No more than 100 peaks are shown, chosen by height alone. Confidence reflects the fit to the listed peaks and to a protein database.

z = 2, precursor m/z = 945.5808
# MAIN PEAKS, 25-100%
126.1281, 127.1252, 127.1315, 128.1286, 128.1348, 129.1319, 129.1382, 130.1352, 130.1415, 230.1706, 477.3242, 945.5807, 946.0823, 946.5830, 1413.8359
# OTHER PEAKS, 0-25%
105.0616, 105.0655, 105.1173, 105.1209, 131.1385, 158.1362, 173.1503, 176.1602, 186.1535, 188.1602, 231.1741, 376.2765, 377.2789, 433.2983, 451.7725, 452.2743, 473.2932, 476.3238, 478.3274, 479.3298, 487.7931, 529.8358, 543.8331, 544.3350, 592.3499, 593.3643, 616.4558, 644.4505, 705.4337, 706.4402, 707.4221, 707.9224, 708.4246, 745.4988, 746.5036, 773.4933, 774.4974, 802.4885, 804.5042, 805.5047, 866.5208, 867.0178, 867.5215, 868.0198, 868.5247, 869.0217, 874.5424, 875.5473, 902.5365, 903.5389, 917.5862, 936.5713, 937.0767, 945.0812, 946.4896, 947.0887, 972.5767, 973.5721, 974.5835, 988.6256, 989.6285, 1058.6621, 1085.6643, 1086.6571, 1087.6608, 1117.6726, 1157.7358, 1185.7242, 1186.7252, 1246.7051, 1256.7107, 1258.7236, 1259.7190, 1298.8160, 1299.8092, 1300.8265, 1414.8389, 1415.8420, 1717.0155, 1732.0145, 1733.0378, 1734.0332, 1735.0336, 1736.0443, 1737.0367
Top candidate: (+229.16)-GK(+229.16)EEALVLDTK(+229.16) [very strong]
Mods: a TMT 6/10/11-plex tag on the N-terminus, a TMT 6/10/11-plex tag on K2 and a TMT 6/10/11-plex tag on K11
Molecular formula: C76[13C]12H151N16[15N]3O25
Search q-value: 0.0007
From protein: Protein unc-45 homolog B (Unc45b, Q8CGY6)
Protein positions: 262-272
Organism: Mus musculus
Measured neutral mass: 1889.147 Da
Order taken from the database: none
Explained peaks:
- 126.1281: reporter ion
- 127.1252: reporter ion
- 127.1315: reporter ion
- 128.1286: reporter ion
- 128.1348: reporter ion
- 129.1319: reporter ion
- 129.1382: reporter ion
- 130.1352: reporter ion
- 130.1415: reporter ion
- 131.1385: reporter ion
- 230.1706: cleaved tag
- 231.1741: cleaved tag iso1
- 376.2765: y1
- 377.2789: y1 iso1
- 477.3242: y2
- 478.3274: y2 iso1
- 479.3298: y2 iso2
- 543.8331: b6++
- 544.3350: b6++ iso1
- 592.3499: y3
- 593.3643: b7++
- 616.4558: a2
- 644.4505: b2
- 705.4337: y4
- 706.4402: y4 iso1
- 707.4221: b9++
- 707.9224: b9++ iso1
- 708.4246: b9++ iso2
- 745.4988: a3
- 746.5036: a3 iso1
- 773.4933: b3
- 774.4974: b3 iso1
- 802.4885: y10++
- 804.5042: y5
- 805.5047: y5 iso1
- 874.5424: a4
- 875.5473: a4 iso1
- 902.5365: b4
- 903.5389: b4 iso1
- 917.5862: y6
- 936.5713: p-H2O++
- 937.0767: p-H2O++ iso1
- 945.5807: p++
- 946.0823: p++ iso1
- 946.5830: p++ iso2
- 947.0887: p++ iso3
- 973.5721: b5
- 974.5835: b5 iso1
- 988.6256: y7
- 989.6285: y7 iso1
- 1058.6621: a6
- 1086.6571: b6
- 1087.6608: b6 iso1
- 1117.6726: y8
- 1157.7358: a7
- 1185.7242: b7
- 1186.7252: b7 iso1
- 1246.7051: y9
- 1298.8160: b8
- 1299.8092: b8 iso1
- 1413.8359: b9
- 1414.8389: b9 iso1
- 1415.8420: b9 iso2

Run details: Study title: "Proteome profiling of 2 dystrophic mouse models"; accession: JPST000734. Taxonomy: Mus musculus. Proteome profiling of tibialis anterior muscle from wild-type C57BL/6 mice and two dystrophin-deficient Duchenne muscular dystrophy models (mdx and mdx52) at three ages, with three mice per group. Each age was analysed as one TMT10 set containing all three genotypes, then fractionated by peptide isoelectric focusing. Sample conditions: strain: C57BL/6 background; material: tibialis anterior muscle; health: mixed: healthy and Duchenne muscular dystrophy models; time: 80 weeks of age; multiplexed genotypes: wild type, mdx, mdx52 (3 mice each); fraction: IEF fraction 60. Digestion enzyme: trypsin. Fragmentation by HCD; spectra measured on Q Exactive.